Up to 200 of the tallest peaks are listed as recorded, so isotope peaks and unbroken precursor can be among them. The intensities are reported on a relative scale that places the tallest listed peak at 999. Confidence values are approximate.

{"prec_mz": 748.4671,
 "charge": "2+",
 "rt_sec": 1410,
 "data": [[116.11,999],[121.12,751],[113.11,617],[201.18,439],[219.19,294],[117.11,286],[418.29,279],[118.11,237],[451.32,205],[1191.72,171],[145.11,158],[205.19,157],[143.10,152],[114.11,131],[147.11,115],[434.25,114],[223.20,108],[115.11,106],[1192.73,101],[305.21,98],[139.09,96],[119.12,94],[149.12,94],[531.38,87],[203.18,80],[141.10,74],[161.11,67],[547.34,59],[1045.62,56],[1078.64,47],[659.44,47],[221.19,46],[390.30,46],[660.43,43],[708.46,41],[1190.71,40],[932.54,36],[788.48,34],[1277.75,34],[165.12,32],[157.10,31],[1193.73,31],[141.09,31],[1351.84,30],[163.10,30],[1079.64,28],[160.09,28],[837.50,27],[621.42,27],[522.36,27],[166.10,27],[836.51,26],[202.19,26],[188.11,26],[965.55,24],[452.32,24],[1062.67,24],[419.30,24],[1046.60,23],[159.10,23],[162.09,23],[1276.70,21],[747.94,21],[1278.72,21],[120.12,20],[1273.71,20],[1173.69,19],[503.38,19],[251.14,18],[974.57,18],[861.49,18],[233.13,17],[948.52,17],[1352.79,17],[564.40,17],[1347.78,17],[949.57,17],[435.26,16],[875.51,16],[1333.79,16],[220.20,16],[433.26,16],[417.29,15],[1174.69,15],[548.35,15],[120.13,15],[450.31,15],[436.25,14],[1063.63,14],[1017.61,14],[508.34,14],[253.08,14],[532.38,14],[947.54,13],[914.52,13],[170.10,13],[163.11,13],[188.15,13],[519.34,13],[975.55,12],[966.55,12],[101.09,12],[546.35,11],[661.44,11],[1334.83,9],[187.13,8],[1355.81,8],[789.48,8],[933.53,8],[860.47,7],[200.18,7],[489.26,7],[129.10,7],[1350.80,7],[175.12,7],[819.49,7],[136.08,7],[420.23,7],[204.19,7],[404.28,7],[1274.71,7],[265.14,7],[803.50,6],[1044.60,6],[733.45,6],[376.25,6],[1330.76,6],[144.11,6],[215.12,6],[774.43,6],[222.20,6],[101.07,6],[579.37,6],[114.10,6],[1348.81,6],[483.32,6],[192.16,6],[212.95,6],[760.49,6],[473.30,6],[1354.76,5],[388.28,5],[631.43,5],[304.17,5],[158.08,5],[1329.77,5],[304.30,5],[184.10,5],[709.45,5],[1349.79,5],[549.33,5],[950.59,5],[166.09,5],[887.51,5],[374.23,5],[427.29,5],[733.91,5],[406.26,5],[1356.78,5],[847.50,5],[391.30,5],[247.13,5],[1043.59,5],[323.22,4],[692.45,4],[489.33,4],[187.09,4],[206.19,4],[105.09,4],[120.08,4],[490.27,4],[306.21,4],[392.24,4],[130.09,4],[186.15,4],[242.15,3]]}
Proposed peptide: (itraq8)-LLQESGIK(itraq8)
ID confidence: 0.99
Formula: C53[13C]14H118N16[15N]2O19 | Share of listed intensity explained: 55% | Source protein: PurE domain-containing protein (A0A3Q1FVH4) | Position in protein: 742-749
Assigned peaks: [(451.32, "y1 +K(itraq8)"), (564.40, "y2 +I"), (621.42, "y3 +G"), (708.46, "y4 +S"), (837.50, "y5 +E"), (965.55, "y6 +Q"), (1078.64, "y7 +L"), (418.29, "b1 +(itraq8)-L"), (531.38, "b2 +L"), (659.44, "b3 +Q"), (788.48, "b4 +E"), (875.51, "b5 +S"), (932.54, "b6 +G"), (1045.62, "b7 +I"), (819.49, "y5-H2O"), (947.54, "y6-H2O"), (948.52, "y6-NH3"), (914.52, "b6-H2O"), (390.30, "a1"), (503.38, "a2"), (631.43, "a3"), (760.49, "a4"), (101.07, "imm(Q)"), (305.21, "tag ion"), (113.11, "reporter"), (114.10, "reporter"), (114.11, "reporter"), (115.11, "reporter"), (116.11, "reporter"), (117.11, "reporter"), (118.11, "reporter"), (119.12, "reporter"), (120.12, "reporter"), (121.12, "reporter"), (306.21, "tag ion isotope"), (391.30, "a1 isotope"), (419.30, "b1 isotope"), (452.32, "y1 isotope"), (532.38, "b2 isotope"), (966.55, "y6 isotope"), (1079.64, "y7 isotope")]

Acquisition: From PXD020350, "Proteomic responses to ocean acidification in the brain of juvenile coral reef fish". This one is from Acanthochromis polyacanthus. Sample conditions: material: whole brain; time: juvenile, 5 weeks old; extract: protein, tryptic peptides, SCX fractionated; mixed channels: control and elevated CO2 (short-term, long-term, inter-generational) for sensitive and tolerant parental phenotypes. The digesting enzyme was trypsin. Mass spectrometer used: Q Exactive HF.